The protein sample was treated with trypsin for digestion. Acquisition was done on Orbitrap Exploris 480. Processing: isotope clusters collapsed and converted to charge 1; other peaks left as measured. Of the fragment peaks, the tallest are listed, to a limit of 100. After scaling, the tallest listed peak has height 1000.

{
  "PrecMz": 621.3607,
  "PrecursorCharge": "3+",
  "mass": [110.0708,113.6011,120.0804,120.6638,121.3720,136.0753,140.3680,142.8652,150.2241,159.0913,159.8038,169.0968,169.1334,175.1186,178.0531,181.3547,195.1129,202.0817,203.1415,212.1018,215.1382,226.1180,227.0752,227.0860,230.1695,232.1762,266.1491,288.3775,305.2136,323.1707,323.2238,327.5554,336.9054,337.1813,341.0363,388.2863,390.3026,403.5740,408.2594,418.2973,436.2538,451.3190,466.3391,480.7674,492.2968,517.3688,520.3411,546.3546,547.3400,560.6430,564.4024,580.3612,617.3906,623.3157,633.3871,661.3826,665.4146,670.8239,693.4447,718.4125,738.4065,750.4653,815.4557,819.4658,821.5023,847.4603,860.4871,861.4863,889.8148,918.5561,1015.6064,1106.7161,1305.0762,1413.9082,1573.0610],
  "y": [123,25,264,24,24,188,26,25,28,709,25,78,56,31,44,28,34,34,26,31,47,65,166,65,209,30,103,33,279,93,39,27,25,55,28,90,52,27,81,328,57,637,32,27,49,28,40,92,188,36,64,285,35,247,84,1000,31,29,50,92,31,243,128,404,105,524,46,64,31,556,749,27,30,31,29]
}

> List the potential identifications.
(tmtpro)-LENWPPAGLEK(tmtpro)
How sure: high, 99%

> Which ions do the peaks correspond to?
y1 at 451.3190, y2 at 580.3612, y3 at 693.4447, y4 at 750.4653, y5 at 821.5023, y6 at 918.5561, y7 at 1015.6064, b1 at 418.2973, b2 at 547.3400, b3 at 661.3826, b4 at 847.4603, a1 at 390.3026, a3 at 633.3871, a4 at 819.4658, int. PA at 169.0968, int. PP at 195.1129, int. PAG at 226.1180, int. PPA at 266.1491, int. PPAG at 323.1707, int. PPAGL at 436.2538, imm(W) at 159.0913, whole tag at 305.2136

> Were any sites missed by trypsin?
None.

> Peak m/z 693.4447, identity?
At m/z 693.4447 the ion is y3, which denotes the last 3 residues (LEK), charge 1+.

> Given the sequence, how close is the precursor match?
Using the theoretical m/z of 621.3604, one obtains an error of +0.4 ppm.

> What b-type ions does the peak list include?
b1, b2, b3 and b4.